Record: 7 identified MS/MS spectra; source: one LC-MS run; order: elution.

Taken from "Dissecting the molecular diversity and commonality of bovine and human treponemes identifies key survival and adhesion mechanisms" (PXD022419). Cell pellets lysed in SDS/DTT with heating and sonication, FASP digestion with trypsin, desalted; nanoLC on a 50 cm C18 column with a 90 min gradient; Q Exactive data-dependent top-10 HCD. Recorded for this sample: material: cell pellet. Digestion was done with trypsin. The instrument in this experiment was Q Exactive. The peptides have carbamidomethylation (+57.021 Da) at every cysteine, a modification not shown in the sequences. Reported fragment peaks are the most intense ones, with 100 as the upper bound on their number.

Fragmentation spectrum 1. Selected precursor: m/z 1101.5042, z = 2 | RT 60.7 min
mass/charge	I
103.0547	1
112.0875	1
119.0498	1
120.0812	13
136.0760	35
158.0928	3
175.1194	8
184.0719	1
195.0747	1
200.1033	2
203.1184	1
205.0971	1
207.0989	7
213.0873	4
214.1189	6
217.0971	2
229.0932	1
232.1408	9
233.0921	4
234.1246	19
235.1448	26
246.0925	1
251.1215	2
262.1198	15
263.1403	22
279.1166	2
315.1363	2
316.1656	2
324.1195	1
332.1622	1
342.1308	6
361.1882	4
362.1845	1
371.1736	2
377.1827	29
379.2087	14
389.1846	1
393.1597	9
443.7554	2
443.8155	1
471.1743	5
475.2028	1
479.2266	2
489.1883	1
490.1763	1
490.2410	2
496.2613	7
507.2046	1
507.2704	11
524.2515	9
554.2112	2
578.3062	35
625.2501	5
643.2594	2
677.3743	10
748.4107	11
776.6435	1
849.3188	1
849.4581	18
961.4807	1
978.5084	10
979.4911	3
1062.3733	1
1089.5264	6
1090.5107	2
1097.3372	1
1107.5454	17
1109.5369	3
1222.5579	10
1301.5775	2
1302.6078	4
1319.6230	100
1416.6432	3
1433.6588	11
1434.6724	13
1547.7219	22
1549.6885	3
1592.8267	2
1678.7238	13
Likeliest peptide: YVNFMNNPDEETAVAQFGR [almost certain, 99%]
Peak assignments:
  112.0875 imm. R-NH3
  120.0812 imm. F
  136.0760 imm. Y
  158.0928 y1-NH3
  175.1194 y1
  200.1033 internal-AQ
  205.0971 internal-FG
  213.0873 internal-PD
  214.1189 internal-VN
  229.0932 internal-NN
  232.1408 y2
  234.1246 internal-NF-CO
  235.1448 a2
  246.0925 internal-MN
  251.1215 internal-FM-CO
  262.1198 internal-NF
  263.1403 b2
  279.1166 internal-FM
  324.1195 internal-PDE-H2O
  342.1308 internal-PDE
  361.1882 internal-VNF
  362.1845 y3-NH3
  377.1827 b3
  379.2087 y3
  393.1597 internal-NFM
  471.1743 internal-PDEE
  490.2410 y4-NH3
  507.2046 internal-NFMN
  507.2704 y4
  524.2515 b4
  578.3062 y5
  643.2594 internal-PDEETA
  677.3743 y6
  748.4107 y7
  849.4581 y8
  961.4807 y9-NH3
  978.5084 y9
  1089.5264 y10-H2O
  1090.5107 y10-NH3
  1107.5454 y10
  1302.6078 y12-NH3
  1319.6230 y12
  1416.6432 y13-NH3
  1433.6588 y13
  1434.6724 y13 13C
  1547.7219 y14

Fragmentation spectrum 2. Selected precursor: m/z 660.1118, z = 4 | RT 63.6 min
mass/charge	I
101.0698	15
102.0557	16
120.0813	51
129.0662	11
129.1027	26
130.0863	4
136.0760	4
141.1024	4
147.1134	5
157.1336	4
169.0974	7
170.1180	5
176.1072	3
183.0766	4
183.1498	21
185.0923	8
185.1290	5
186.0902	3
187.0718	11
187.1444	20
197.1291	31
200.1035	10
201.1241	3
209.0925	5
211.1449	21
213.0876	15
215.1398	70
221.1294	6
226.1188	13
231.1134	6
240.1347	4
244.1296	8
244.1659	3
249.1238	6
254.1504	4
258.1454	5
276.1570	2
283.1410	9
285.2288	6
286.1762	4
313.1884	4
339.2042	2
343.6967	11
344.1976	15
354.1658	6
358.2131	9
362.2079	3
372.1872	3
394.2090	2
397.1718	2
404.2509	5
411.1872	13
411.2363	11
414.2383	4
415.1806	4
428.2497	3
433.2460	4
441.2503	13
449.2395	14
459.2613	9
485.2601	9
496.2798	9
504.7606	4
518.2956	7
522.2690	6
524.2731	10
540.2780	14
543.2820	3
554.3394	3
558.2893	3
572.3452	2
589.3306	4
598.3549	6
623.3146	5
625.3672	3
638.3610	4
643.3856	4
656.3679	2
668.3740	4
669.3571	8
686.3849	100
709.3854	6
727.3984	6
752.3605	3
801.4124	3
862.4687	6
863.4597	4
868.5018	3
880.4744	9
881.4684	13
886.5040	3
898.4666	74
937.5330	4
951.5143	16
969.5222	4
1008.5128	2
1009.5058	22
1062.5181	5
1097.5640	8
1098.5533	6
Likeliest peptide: EIEGIDKLAPLFTIAQPDPANKEK [highly likely, 90%]
Peak assignments:
  101.0698 imm. Q
  102.0557 a1
  120.0813 imm. F
  129.1027 y1-H2O
  130.0863 y1-NH3
  141.1024 internal-AP-CO
  147.1134 y1
  157.1336 internal-LA-CO
  169.0974 internal-AP
  183.1498 internal-PL-CO
  185.0923 internal-PD-CO
  185.1290 internal-LA
  187.0718 internal-EG
  200.1035 internal-AQ
  211.1449 internal-PL
  213.0876 internal-PD
  215.1398 a2
  221.1294 internal-FT-CO
  226.1188 internal-QP
  231.1134 internal-FT-H2O
  244.1296 internal-DK
  249.1238 internal-FT
  258.1454 y2-H2O
  276.1570 y2
  283.1410 internal-PAN
  286.1762 internal-TIA
  313.1884 internal-IAQ
  343.6967 y6^2
  344.1976 internal-LFT-H2O
  354.1658 b3-H2O
  358.2131 internal-PLF
  362.2079 internal-LFT
  372.1872 internal-NKE
  404.2509 y3
  411.1872 b4-H2O
  411.2363 internal-PANK
  414.2383 internal-GIDK
  415.1806 internal-EGID
  428.2497 internal-DKLA
  433.2460 internal-FTIA
  459.2613 internal-PLFT
  504.7606 y9-H2O^2
  518.2956 y4
  524.2731 b5-H2O
  540.2780 y10-H2O^2
  572.3452 internal-PLFTI
  589.3306 y5
  623.3146 internal-PDPANK
  643.3856 internal-PLFTIA
  668.3740 y6-H2O
  669.3571 y6-NH3
  686.3849 y6
  801.4124 y7
  880.4744 b8-H2O
  881.4684 b8-NH3
  898.4666 y8
  951.5143 b9-H2O
  969.5222 b9
  1008.5128 y9-H2O
  1009.5058 y9-NH3
  1097.5640 y10

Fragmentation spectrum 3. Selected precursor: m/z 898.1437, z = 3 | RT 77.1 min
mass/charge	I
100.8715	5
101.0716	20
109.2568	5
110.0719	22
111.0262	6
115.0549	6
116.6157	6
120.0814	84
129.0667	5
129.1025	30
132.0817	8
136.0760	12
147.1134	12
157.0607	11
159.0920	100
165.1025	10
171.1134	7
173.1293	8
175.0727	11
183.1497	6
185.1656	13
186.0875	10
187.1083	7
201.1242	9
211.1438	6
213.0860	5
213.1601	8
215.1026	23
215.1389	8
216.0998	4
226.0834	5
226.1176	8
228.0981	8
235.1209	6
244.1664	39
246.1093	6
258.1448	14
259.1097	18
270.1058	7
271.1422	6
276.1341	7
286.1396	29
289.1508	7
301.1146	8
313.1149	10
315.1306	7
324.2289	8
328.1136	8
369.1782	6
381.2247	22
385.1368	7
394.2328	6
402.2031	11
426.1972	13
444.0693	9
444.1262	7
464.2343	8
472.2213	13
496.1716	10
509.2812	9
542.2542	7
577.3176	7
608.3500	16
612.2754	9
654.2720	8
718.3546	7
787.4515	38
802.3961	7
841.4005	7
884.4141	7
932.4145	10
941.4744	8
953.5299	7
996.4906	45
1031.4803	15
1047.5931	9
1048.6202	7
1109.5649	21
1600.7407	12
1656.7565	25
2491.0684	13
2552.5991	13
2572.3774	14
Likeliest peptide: VDGQIEFTVNKEEGVFLPILSTEK [highly likely, 90%]
Peak assignments:
  101.0716 imm. Q
  120.0814 imm. F
  129.1025 y1-H2O
  147.1134 y1
  187.1083 a2
  215.1026 b2
  258.1448 y2-H2O
  394.2328 y7^2
  464.2343 y4
  577.3176 y5
  787.4515 y7
  1047.5931 y9

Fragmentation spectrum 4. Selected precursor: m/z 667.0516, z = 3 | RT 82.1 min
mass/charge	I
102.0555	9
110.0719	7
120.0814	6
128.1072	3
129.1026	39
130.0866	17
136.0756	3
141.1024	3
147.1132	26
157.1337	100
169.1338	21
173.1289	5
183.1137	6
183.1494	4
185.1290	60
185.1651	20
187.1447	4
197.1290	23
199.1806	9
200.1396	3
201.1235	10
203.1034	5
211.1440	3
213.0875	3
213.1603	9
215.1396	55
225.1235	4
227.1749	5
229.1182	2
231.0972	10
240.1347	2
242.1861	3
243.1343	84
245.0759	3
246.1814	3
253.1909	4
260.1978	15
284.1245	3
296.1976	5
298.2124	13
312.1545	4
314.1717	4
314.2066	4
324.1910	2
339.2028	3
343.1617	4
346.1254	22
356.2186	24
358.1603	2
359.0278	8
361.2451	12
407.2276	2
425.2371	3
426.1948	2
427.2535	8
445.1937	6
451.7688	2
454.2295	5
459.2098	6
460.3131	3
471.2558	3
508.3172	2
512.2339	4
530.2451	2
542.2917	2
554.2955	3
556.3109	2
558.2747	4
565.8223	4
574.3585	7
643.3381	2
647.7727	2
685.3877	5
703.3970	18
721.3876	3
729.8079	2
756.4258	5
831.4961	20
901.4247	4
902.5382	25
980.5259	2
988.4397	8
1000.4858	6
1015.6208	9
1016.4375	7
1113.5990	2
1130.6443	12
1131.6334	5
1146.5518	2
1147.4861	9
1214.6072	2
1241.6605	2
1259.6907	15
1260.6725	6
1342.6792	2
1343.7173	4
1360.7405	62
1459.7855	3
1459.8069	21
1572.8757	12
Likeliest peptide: ALLELVTEDLAKENVTLK [almost certain, 99%]
Peak assignments:
  102.0555 imm. E
  129.1026 y1-H2O
  130.0866 y1-NH3
  147.1132 y1
  157.1337 a2
  173.1289 internal-VT-CO
  183.1137 internal-VT-H2O
  185.1290 b2
  185.1651 internal-LV-CO
  187.1447 internal-TL-CO
  197.1290 internal-TL-H2O
  199.1806 internal-LL-CO
  200.1396 internal-AK
  201.1235 internal-VT
  203.1034 internal-TE-CO
  213.0875 internal-TE-H2O
  213.1603 internal-LV
  215.1396 internal-TL
  225.1235 internal-LE-H2O
  227.1749 internal-LL
  229.1182 internal-DL
  231.0972 internal-TE
  242.1861 y2-H2O
  243.1343 internal-LE
  245.0759 internal-ED
  260.1978 y2
  296.1976 internal-LVT-H2O
  298.2124 b3
  314.2066 internal-LVT
  343.1617 internal-ENV
  346.1254 internal-TED
  356.2186 internal-LLE
  358.1603 internal-EDL
  361.2451 y3
  427.2535 b4
  445.1937 internal-VTED
  451.7688 y8^2
  459.2098 internal-TEDL
  460.3131 y4
  471.2558 internal-KENV
  508.3172 y9^2
  565.8223 y10^2
  574.3585 y5
  685.3877 y6-H2O
  703.3970 y6
  721.3876 y13-H2O^2
  831.4961 y7
  902.5382 y8
  1015.6208 y9
  1113.5990 y10-NH3
  1130.6443 y10
  1241.6605 y11-H2O
  1259.6907 y11
  1343.7173 y12-NH3
  1360.7405 y12
  1459.8069 y13
  1572.8757 y14

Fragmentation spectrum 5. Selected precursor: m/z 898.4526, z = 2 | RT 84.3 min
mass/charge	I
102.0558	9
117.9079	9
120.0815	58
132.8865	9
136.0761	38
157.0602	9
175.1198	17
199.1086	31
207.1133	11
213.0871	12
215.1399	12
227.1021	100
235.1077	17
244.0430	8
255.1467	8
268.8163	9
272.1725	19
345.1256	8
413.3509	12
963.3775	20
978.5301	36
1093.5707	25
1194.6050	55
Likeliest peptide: FDPEITDAFFEIVPR [highly likely, 90%]
Peak assignments:
  102.0558 imm. E
  120.0815 imm. F
  175.1198 y1
  199.1086 internal-PE-CO
  213.0871 internal-DP
  215.1399 internal-IT
  227.1021 internal-PE
  235.1077 a2
  255.1467 y2-NH3
  272.1725 y2
  978.5301 y8
  1093.5707 y9
  1194.6050 y10

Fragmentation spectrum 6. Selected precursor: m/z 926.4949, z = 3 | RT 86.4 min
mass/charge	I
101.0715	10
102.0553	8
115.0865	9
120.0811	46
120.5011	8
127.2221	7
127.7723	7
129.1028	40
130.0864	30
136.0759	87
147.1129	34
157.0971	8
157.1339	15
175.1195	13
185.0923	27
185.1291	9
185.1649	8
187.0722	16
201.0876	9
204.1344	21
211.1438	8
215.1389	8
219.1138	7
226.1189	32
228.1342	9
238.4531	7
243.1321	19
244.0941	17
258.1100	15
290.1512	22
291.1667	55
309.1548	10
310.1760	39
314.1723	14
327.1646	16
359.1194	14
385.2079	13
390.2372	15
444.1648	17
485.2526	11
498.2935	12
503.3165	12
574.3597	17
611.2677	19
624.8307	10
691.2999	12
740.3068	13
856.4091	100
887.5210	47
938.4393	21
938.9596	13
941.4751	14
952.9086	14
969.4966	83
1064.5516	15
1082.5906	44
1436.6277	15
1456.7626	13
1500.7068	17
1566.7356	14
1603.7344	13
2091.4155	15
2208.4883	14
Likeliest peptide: EAVGRDVEILTTTDYNIALEALVSGK [highly likely, 90%]
Peak assignments:
  102.0553 a1
  129.1028 y1-H2O
  130.0864 y1-NH3
  136.0759 imm. Y
  147.1129 y1
  157.0971 internal-VG
  157.1339 internal-IA-CO
  185.1291 internal-IA
  201.0876 b2
  204.1344 y2
  215.1389 internal-LT
  228.1342 internal-NI
  243.1321 internal-EI
  291.1667 y3
  314.1723 internal-ALE
  385.2079 internal-ALEA
  390.2372 y4
  485.2526 b9^2
  503.3165 y5
  574.3597 y6
  611.2677 b6-NH3
  856.4091 b8
  887.5210 y9
  969.4966 b9
  1082.5906 b10

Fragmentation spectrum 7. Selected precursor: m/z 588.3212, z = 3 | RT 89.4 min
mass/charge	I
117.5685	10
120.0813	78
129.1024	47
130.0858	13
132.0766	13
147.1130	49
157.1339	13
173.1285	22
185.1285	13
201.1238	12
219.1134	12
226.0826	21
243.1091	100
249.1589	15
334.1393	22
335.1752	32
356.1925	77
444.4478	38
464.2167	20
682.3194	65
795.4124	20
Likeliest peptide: NQLLADISILAFEGMK [highly likely, 90%]
Peak assignments:
  120.0813 imm. F
  129.1024 y1-H2O
  130.0858 y1-NH3
  147.1130 y1
  157.1339 internal-LA-CO
  173.1285 internal-IS-CO
  185.1285 internal-LA
  201.1238 internal-IS
  219.1134 internal-AF
  226.0826 b2-NH3
  243.1091 b2
  334.1393 internal-FEG
  335.1752 y3
  356.1925 b3
  464.2167 y4
  682.3194 y6
  795.4124 y7